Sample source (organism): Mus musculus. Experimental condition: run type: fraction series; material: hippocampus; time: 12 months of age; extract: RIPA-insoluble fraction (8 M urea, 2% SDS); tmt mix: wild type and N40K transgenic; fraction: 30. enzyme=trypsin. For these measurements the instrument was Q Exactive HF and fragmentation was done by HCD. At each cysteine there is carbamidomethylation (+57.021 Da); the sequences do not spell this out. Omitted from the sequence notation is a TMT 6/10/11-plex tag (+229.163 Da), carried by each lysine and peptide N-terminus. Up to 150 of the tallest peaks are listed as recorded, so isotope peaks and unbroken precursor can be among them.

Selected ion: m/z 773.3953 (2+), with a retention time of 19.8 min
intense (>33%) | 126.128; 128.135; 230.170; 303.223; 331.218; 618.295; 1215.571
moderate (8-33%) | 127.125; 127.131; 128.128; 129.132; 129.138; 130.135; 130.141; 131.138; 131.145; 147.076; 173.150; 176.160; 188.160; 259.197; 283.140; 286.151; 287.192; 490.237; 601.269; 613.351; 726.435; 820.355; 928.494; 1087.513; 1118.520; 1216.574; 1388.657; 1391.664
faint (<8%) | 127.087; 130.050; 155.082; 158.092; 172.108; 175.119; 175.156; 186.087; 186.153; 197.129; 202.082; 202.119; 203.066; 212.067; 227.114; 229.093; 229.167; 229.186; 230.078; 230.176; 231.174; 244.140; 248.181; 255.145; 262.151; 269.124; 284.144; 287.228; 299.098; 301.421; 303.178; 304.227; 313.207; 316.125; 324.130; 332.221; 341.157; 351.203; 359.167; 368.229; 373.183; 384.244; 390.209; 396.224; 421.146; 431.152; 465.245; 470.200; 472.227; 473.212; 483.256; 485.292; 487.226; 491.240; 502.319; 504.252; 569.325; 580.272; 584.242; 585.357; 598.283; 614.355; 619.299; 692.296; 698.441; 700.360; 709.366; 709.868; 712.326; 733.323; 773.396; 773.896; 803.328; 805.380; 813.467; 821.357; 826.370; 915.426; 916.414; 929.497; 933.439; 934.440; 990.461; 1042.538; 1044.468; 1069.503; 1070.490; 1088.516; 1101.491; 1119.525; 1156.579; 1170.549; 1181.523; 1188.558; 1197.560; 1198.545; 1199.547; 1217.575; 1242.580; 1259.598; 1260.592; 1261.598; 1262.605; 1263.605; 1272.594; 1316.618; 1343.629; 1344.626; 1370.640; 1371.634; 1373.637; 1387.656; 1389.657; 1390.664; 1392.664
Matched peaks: [(147.076, "y1 +Q"), (303.178, "y2 +R"), (390.209, "y3 +S"), (504.252, "y4 +N"), (618.295, "y5 +N"), (733.323, "y6 +D"), (820.355, "y7 +S"), (933.439, "y8 +L"), (1118.520, "y10 +GQ"), (1215.571, "y11 +P"), (331.218, "b1 +T"), (485.292, "b3 +PG"), (613.351, "b4 +Q"), (726.435, "b5 +L"), (813.467, "b6 +S"), (928.494, "b7 +D"), (1042.538, "b8 +N"), (1156.579, "b9 +N"), (700.360, "b11++ +SR"), (286.151, "y2-NH3"), (373.183, "y3-NH3"), (487.226, "y4-NH3"), (601.269, "y5-NH3"), (803.328, "y7-NH3"), (915.426, "y8-H2O"), (916.414, "y8-NH3"), (1044.468, "y9-NH3"), (1101.491, "y10-NH3"), (1197.560, "y11-H2O"), (1198.545, "y11-NH3"), (303.223, "a1"), (585.357, "a4"), (698.441, "a5"), (773.396, "precursor++"), (127.087, "internal PG-CO"), (155.082, "internal PG"), (158.092, "internal GQ-CO"), (186.087, "internal GQ"), (202.082, "internal NS"), (203.066, "internal SD"), (229.093, "internal NN"), (230.078, "internal DN"), (244.140, "internal SR"), (283.140, "internal PGQ"), (316.125, "internal NNS"), (396.224, "internal PGQL"), (431.152, "internal SDNN"), (472.227, "internal NNSR"), (483.256, "internal PGQLS"), (598.283, "internal PGQLSD"), (230.170, "cleaved tag"), (126.128, "reporter"), (127.125, "reporter"), (127.131, "reporter"), (128.128, "reporter"), (128.135, "reporter"), (129.132, "reporter"), (129.138, "reporter"), (130.135, "reporter"), (130.141, "reporter"), (131.138, "reporter"), (131.145, "reporter"), (231.174, "cleaved tag isotope"), (284.144, "internal PGQ isotope"), (304.227, "a1 isotope"), (332.221, "b1 isotope"), (614.355, "b4 isotope"), (619.299, "y5 isotope"), (773.896, "precursor++ isotope"), (821.357, "y7 isotope"), (929.497, "b7 isotope"), (934.440, "y8 isotope"), (1119.525, "y10 isotope"), (1199.547, "y11-NH3 isotope"), (1216.574, "y11 isotope"), (1217.575, "y11 2nd isotope")]
Interpretation: TPGQLSDNNSRQ
Posterior probability: 99%
Modified residues: only the fixed ones; Monoisotopic mass: 1544.7746 Da; Mass error: +0.9 ppm; Backbone bonds with an ion: 11 of 11; Source protein: Vacuolar protein sorting-associated protein 26B (Vps26b, Q8C0E2); Location: 325-336; Neutral mass: 1544.776 Da